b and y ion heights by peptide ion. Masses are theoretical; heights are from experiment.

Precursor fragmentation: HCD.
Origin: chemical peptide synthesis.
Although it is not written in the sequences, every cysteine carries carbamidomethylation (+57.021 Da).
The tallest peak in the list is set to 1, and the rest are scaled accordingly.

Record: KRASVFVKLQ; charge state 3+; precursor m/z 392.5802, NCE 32
388.255	1.00 (y3)
487.324	0.77 (y4)
260.160	0.70 (y2)
147.076	0.60 (y1)
542.341	0.40 (b5)
634.392	0.30 (y5)
443.272	0.28 (b4)
689.409	0.25 (b6)
788.478	0.19 (b7)
222.140	0.09 (b4 2+)
317.700	0.08 (y5 2+)
524.319	0.08 (y9 2+)
285.203	0.06 (b2)
356.240	0.06 (b3)
271.674	0.04 (b5 2+)
345.208	0.04 (b6 2+)
178.624	0.02 (b3 2+)
394.742	0.02 (b7 2+)
916.573	0.02 (b8)

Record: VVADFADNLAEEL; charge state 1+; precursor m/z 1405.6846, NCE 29
945.468	1.00 (b9)
832.384	0.49 (b8)
718.341	0.37 (b7)
532.277	0.22 (b5)
603.314	0.21 (b6)
1016.505	0.18 (b10)
385.208	0.17 (b4)
1145.547	0.17 (b11)
199.144	0.13 (b2)
1274.590	0.08 (b12)
874.415	0.06 (y8)
132.102	0.04 (y1)
261.145	0.04 (y2)

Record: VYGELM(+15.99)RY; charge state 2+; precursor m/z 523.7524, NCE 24
784.366	1.00 (y6)
263.139	0.29 (b2)
474.218	0.21 (y7 2+)
947.429	0.19 (y7)
598.302	0.10 (y4)
182.081	0.08 (y1)
485.218	0.05 (y3)
727.344	0.05 (y5)
320.160	0.03 (b3)
433.215	0.03 (b7 2+)
449.203	0.03 (b4)
338.182	0.02 (y2)
392.687	0.02 (y6 2+)
865.424	0.02 (b7)
562.287	0.01 (b5)

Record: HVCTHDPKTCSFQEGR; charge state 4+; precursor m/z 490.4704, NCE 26
605.288	1.00 (y10 2+)
375.653	0.93 (b6 2+)
489.242	0.93 (y4)
361.183	0.47 (y3)
232.140	0.27 (y2)
318.140	0.27 (b5 2+)
662.801	0.27 (y11 2+)
636.310	0.20 (y5)
237.135	0.13 (b2)
488.227	0.13 (b8 2+)
533.566	0.13 (b13 3+)
662.282	0.13 (b11 2+)
723.342	0.13 (y6)
735.816	0.13 (b12 2+)
750.299	0.13 (b6)
403.861	0.07 (y10 3+)
441.857	0.07 (b11 3+)
607.938	0.07 (y15 3+)
984.420	0.07 (y8)

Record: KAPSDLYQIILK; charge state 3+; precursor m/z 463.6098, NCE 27
612.335	1.00 (b6)
499.251	0.97 (b5)
614.424	0.79 (y5)
777.487	0.57 (y6)
486.365	0.52 (y4)
260.197	0.32 (y2)
373.281	0.27 (y3)
147.113	0.25 (y1)
389.247	0.17 (y6 2+)
775.398	0.15 (b7)
903.457	0.13 (b8)
1016.541	0.07 (b9)
452.232	0.05 (b8 2+)
200.139	0.04 (b2)
388.203	0.04 (b7 2+)
306.671	0.03 (b6 2+)
307.715	0.03 (y5 2+)
384.224	0.03 (b4)
508.774	0.03 (b9 2+)
890.571	0.03 (y7)
1129.625	0.03 (b10)
243.686	0.02 (y4 2+)
445.789	0.01 (y7 2+)

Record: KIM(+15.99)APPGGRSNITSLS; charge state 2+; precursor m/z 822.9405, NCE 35
1185.622	1.00 (y12)
1088.569	0.34 (y11)
1256.659	0.25 (y13)
593.315	0.21 (y12 2+)
460.259	0.16 (b4)
1339.715	0.16 (b13)
389.222	0.10 (b3)
242.186	0.07 (b2)
991.517	0.07 (y10)
713.877	0.06 (b14 2+)
670.361	0.05 (b13 2+)
219.134	0.04 (y2)
563.295	0.04 (b11 2+)
1403.695	0.04 (y14)
544.788	0.03 (y11 2+)
619.837	0.03 (b12 2+)
770.419	0.03 (b15 2+)
557.312	0.02 (b5)
924.508	0.02 (b9)
934.495	0.02 (y9)
1238.667	0.02 (b12)
306.166	0.01 (y3)

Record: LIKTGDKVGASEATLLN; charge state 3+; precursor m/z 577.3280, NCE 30
133.061	1.00 (y1)
686.378	0.38 (b14 2+)
246.145	0.23 (y2)
742.920	0.20 (b15 2+)
227.175	0.12 (b2)
635.854	0.12 (b13 2+)
1371.748	0.05 (b14)
600.335	0.04 (b12 2+)
799.462	0.04 (b16 2+)
855.530	0.04 (b8)
355.270	0.03 (b3)
456.318	0.03 (b4)
628.366	0.03 (b6)
756.461	0.03 (b7)
983.588	0.03 (b10)
1070.620	0.01 (b11)
1270.700	0.01 (b13)

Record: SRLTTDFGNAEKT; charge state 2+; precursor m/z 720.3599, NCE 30
1192.559	1.00 (b11)
674.347	0.50 (b6)
248.160	0.41 (y2)
1063.517	0.32 (b10)
992.480	0.26 (b9)
532.262	0.22 (b10 2+)
766.373	0.19 (y7)
821.415	0.15 (b7)
878.437	0.14 (b8)
496.743	0.11 (b9 2+)
377.203	0.08 (y3)
660.831	0.06 (b12 2+)
244.140	0.05 (b2)
448.240	0.05 (y4)
458.272	0.05 (b4)
559.320	0.05 (b5)
619.305	0.05 (y6)
120.066	0.03 (y1)
357.224	0.03 (b3)
439.722	0.03 (b8 2+)
596.783	0.03 (b11 2+)
1083.495	0.03 (y10)
1196.579	0.03 (y11)
411.211	0.02 (b7 2+)
881.400	0.02 (y8)
982.448	0.02 (y9)
562.283	0.01 (y5)
1320.654	0.01 (b12)

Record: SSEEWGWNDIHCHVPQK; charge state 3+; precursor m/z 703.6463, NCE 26
745.852	1.00 (y12 2+)
838.891	0.86 (y13 2+)
903.412	0.37 (y14 2+)
967.934	0.32 (y15 2+)
372.224	0.26 (y3)
717.341	0.20 (y11 2+)
624.301	0.16 (y10 2+)
433.157	0.14 (b4)
175.071	0.10 (b2)
304.114	0.07 (b3)
509.766	0.06 (y8 2+)
619.236	0.05 (b5)
1011.450	0.05 (y16 2+)
567.280	0.04 (y9 2+)
905.441	0.04 (y7)
471.293	0.03 (y4)
676.257	0.03 (b6)
768.382	0.03 (y6)
147.113	0.01 (y1)
453.224	0.01 (y7 2+)
1018.525	0.01 (y8)

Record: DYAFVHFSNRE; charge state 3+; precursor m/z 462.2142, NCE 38
652.305	1.00 (y5)
395.186	0.99 (y6 2+)
505.237	0.57 (y4)
789.364	0.47 (y6)
279.098	0.15 (b2)
888.432	0.12 (y7)
444.720	0.10 (y7 2+)
148.060	0.07 (y1)
418.204	0.07 (y3)
553.773	0.06 (y9 2+)
518.254	0.04 (y8 2+)
304.162	0.03 (y2)
350.135	0.02 (b3)
1035.501	0.01 (y8)